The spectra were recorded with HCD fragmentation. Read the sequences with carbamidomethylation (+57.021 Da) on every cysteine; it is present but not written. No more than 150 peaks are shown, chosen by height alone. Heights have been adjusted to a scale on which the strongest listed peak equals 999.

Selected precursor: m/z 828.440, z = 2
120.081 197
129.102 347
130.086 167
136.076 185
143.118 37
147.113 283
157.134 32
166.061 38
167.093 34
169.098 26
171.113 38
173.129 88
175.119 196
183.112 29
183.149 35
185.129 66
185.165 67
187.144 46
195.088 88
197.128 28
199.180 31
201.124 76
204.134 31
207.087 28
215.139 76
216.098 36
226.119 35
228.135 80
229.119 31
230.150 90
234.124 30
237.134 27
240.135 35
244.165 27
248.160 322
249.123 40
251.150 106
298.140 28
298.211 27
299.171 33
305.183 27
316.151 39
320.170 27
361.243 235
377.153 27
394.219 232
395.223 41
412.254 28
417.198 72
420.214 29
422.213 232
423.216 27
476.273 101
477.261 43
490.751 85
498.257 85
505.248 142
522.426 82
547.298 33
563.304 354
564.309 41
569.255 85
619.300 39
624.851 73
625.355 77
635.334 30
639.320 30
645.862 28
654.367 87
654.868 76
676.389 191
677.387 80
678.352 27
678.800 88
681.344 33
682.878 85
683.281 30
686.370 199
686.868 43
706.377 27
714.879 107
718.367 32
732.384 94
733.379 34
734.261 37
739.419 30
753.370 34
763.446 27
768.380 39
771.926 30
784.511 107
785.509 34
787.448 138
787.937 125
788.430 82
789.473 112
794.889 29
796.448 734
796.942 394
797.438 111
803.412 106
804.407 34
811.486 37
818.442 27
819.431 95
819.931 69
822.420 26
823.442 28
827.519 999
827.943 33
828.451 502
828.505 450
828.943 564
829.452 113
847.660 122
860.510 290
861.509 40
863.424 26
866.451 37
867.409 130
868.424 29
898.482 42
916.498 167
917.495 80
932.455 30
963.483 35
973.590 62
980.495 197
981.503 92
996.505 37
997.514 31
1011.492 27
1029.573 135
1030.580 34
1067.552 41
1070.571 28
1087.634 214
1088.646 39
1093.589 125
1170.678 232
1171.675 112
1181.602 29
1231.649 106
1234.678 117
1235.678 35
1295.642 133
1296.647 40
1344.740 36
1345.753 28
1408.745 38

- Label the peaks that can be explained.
  y1 147.11, y2 248.16, y3 361.24, y4 476.27, y5 563.30, y6 676.39, y7 789.47, y8 860.51, y9 973.59, y10 1087.63, y11 1234.68, y12 2+ 686.37, y13 2+ 714.88, b3 228.14, b5 422.21, b6 569.26, b7 683.28, b9 867.41, b10 980.50, b10 2+ 490.75, b11 1093.59, b11 2+ 547.30, b13 1295.64, b14 1408.75, y1-H2O 129.10, y1-NH3 130.09, y2-H2O 230.15, y11-CH4SO 1170.68, y12-CH4SO 2+ 654.37, y13-CH4SO 2+ 682.88, y13-NH3 2+ 706.38, b7-CH4SO 619.30, b8-CH4SO 732.38, b9-CH4SO 803.41, b10-CH4SO 916.50, b10-NH3 963.48, b13-CH4SO 1231.65, b13-H2O 2+ 639.32, a5 394.22, parent-CH4SO 2+ 796.45, parent-H2O 2+ 819.43, int(GL-CO) 143.12, int(IA-CO) 157.13, int(GH-CO) 167.09, int(GL) 171.11, int(LS-CO) 173.13, int(LS-H2O) 183.11, int(IA) 185.13, int(LT-CO) 187.14, int(GH) 195.09, int(LT-H2O) 197.13, int(LS) 201.12, int(LT) 215.14, int(DL) 229.12, int(LSD-H2O) 298.14, int(IAL) 298.21, int(NIA) 299.17, int(LSD) 316.15, int(NIAL) 412.25, int(SDLT) 417.20, a5 M+1 395.22, b5 M+1 423.22, y5 M+1 564.31, y12-CH4SO 2+ M+1 654.87, y6 M+1 677.39, y12 2+ M+1 686.87, parent-H2O 2+ M+1 819.93, y8 M+1 861.51, b10-CH4SO M+1 917.50, b10 M+1 981.50, y10 M+1 1088.65, y11-CH4SO M+1 1171.68, y11 M+1 1235.68, b13 M+1 1296.65

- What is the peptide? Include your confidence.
  GGLGHM(ox)NIALLSDLTK - 99%

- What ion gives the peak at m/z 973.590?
  Ion y9 is the peak at m/z 973.590: the last 9 residues (IALLSDLTK), charge 1+.

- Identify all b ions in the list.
  b3, b5, b6, b7, b9, b10, b11, b13 and b14.